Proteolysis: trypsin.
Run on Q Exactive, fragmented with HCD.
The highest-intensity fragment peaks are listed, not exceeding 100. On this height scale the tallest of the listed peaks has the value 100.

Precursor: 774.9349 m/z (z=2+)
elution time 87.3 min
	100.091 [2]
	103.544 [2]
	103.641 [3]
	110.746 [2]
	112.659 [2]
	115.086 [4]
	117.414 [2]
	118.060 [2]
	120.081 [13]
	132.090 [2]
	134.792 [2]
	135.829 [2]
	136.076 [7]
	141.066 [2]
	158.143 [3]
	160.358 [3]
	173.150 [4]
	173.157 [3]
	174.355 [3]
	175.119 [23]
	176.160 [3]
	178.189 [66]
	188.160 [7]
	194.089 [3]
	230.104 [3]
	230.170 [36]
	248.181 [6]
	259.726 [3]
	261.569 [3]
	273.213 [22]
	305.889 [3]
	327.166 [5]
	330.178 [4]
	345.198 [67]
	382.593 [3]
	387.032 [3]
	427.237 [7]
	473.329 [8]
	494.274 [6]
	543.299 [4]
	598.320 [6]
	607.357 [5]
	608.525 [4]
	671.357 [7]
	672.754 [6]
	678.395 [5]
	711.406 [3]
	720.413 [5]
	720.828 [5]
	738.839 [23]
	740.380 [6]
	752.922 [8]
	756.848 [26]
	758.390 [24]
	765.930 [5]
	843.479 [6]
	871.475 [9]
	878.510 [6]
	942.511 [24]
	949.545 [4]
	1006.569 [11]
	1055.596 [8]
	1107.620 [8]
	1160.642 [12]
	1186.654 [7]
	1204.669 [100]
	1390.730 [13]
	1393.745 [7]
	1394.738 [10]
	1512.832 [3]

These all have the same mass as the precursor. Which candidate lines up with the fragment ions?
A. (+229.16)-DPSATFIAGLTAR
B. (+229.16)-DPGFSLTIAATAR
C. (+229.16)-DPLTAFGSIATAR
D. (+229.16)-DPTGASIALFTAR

D fits best. Ion matches (b and y): 5 for A, 4 for B, 4 for C and 16 for D.

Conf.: 99%
Fragment ions: 175.119 y1+, 494.274 y4+, 607.357 y5+, 678.395 y6+, 878.510 y8+, 949.545 y9+, 1006.569 y10+, 1107.620 y11+, 1204.669 y12+, 345.198 b1+, 543.299 b3+, 671.357 b5+, 758.390 b6+, 871.475 b7+, 942.511 b8+, 1055.596 b9+, 330.178 y3-NH3+, 1186.654 y12-H2O+, 740.380 b6-H2O+, 843.479 a7+, 765.930 parent-H2O++, 327.166 internal PTGA, 120.081 imm F, 230.170 cleaved tag